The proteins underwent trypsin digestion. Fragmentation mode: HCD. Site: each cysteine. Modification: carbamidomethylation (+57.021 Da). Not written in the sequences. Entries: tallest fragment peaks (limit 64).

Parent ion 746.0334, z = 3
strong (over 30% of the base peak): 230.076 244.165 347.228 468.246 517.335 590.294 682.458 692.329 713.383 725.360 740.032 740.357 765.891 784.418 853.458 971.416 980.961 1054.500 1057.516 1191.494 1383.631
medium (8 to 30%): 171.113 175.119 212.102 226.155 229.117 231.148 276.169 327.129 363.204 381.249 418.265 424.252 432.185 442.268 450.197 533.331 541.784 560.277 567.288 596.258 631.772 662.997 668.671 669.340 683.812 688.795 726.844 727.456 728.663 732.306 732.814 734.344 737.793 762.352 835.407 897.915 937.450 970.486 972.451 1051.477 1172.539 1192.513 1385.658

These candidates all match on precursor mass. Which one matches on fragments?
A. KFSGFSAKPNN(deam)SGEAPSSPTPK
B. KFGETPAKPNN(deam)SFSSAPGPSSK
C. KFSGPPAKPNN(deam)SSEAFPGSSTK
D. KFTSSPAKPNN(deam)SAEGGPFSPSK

A

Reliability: 0.95
Could also be: KFSGFSAKPN(deam)NSGEAPSSPTPK (0.05)
Annotated peaks under the best match:
int(PN)	212.10
y2-H2O	226.16
int(NN(deam))	230.08
y2	244.17
b2	276.17
int(PNN(deam))	327.13
b3	363.20
y4-H2O	424.25
y4	442.27
b5	567.29
b11^2	590.29
y14-NH3^2	683.81
y14^2	692.33
y7	713.38
b7	725.36
b14^2	726.84
parent-H2O^3	740.03
parent-NH3^3	740.36
b15^2	762.35
y8	784.42
y17^2	835.41
b8	853.46
b18^2	897.92
y19^2	937.45
y10	970.49
y20-NH3^2	972.45
y20^2	980.96
y21^2	1054.50
y11	1057.52
y12	1172.54
y14	1383.63